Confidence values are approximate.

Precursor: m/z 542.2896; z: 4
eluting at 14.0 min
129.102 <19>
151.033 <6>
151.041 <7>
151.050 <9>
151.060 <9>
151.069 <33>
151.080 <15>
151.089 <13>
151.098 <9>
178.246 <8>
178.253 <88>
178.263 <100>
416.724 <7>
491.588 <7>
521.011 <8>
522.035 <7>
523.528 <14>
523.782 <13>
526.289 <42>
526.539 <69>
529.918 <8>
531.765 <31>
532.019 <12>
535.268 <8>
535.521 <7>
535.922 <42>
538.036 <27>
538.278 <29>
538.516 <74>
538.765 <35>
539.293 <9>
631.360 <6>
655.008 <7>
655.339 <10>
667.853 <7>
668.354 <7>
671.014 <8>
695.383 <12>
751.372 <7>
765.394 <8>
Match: RPPTSVGHYKM(ox)VKHRGDKG, 60%
Measured neutral mass: 2165.129 Da
Fragment assignments: 151.08 -> y3-H2O++, 416.72 -> b8++, 526.29 -> precursor-CH4SO++++, 526.54 -> precursor-CH4SO++++ isotope, 538.04 -> precursor-NH3++++, 539.29 -> b5+, 655.01 -> b17+++, 655.34 -> b17+++ isotope, 667.85 -> y11++, 668.35 -> y11++ isotope, 695.38 -> b7+

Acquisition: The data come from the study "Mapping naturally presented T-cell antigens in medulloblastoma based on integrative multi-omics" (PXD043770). Material from Homo sapiens was analysed. Conditions of this sample: material: brain tumor tissue; clinical group: medulloblastoma; extract: HLA class II immunoprecipitation (Tü39 and L243). The spectra come from peptides that were not subjected to protease digestion. Acquisition: HCD on Orbitrap Fusion Lumos.